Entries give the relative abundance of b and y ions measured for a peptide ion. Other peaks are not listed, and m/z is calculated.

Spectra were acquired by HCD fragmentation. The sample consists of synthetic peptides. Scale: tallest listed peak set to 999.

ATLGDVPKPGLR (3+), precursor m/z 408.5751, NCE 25
173.092 160 b2
175.119 20 y1
221.642 20 y4++
334.216 150 y6++
383.750 100 y7++
441.264 50 y8++
442.277 190 y4
469.775 619 y9++
526.317 999 y10++
570.372 30 y5
576.840 200 y11++
667.425 430 y6
766.493 20 y7
938.542 30 y9

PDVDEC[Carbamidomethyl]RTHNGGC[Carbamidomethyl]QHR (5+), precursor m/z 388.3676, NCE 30
156.593 128 y2++
175.119 999 y1
213.087 813 b2
312.178 779 y2
329.148 139 y5++
356.158 81 y9+++
357.659 488 y6++
414.680 244 y7++
427.182 314 b4
436.682 93 b7++
440.236 593 y3
483.210 81 y8++
504.549 232 y12+++
533.733 116 y9++
542.892 767 y13+++
556.225 81 b5
600.267 314 y4
657.289 314 y5
691.799 244 y11++
714.310 779 y6
828.353 523 y7

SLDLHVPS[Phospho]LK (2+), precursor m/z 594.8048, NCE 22
147.113 80 y1
201.123 100 b2
260.197 110 y2
312.162 20 y5++
316.150 999 b3
427.195 50 y3
429.234 70 b4
437.233 30 y7++
494.747 90 y8++
524.248 230 y4
566.293 220 b5
623.316 90 y5
665.362 380 b6
760.375 100 y6
988.486 80 y8

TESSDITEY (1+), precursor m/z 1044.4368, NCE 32
182.081 30 y1
231.098 999 b2
311.124 30 y2
318.130 230 b3
405.162 30 b4
412.171 50 y3
520.189 599 b5
633.273 80 b6
734.320 40 b7
863.363 10 b8

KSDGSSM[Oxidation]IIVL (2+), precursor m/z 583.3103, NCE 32
132.102 100 y1
231.170 330 y2
331.161 10 b3
355.145 140 b7++
411.687 90 b8++
468.229 50 b9++
475.215 10 b5
562.247 30 b6
709.282 549 b7
822.366 999 b8
935.450 549 b9
1034.519 80 b10

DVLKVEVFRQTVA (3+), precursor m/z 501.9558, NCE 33
189.123 150 y2
215.103 999 b2
328.187 275 b3
456.282 100 b4
543.819 150 b9++
555.350 150 b5
574.331 50 y5
588.840 50 y10++
607.848 275 b10++
645.382 100 y11++
658.372 425 b11++
684.393 150 b6
707.906 25 b12++
721.399 75 y6
783.461 25 b7
820.468 25 y7
949.510 50 y8
1048.579 75 y9

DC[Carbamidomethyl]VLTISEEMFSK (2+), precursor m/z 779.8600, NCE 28
147.113 80 y1
234.145 140 y2
276.065 929 b2
375.133 919 b3
381.213 160 y3
488.217 230 b4
512.254 120 y4
589.265 130 b5
641.296 100 y5
702.349 20 b6
770.339 140 y6
857.371 779 y7
970.455 500 y8
1071.503 999 y9
1184.587 739 y10
1283.655 200 y11

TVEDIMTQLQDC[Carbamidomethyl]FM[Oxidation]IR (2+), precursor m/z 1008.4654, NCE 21
175.119 366 y1
201.123 97 b2
288.203 195 y2
330.166 97 b3
435.238 341 y3
445.193 341 b4
558.277 560 b5
582.307 244 y4
689.317 390 b6
729.831 49 y11++
742.337 292 y5
786.373 73 y12++
790.365 244 b7
843.886 49 y13++
857.364 755 y6
908.407 171 y14++
918.424 366 b8
985.423 999 y7
1031.508 439 b9
1098.507 853 y8
1159.566 171 b10
1226.566 414 y9
1274.593 122 b11
1327.613 609 y10
1434.624 49 b12
1458.654 317 y11

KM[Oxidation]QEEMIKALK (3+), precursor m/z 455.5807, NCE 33
147.113 679 y1
230.168 40 y4++
260.197 380 y2
276.138 100 b2
286.710 100 y5++
331.234 759 y3
331.644 40 b5++
352.230 80 y6++
404.196 140 b3
416.752 40 y7++
453.707 40 b7++
459.329 999 y4
533.239 320 b4
545.302 40 y9++
553.273 160 b9++
572.413 639 y5
618.820 80 y10++
662.281 460 b5
703.453 360 y6
793.322 340 b6
832.496 140 y7
906.406 200 b7
961.539 140 y8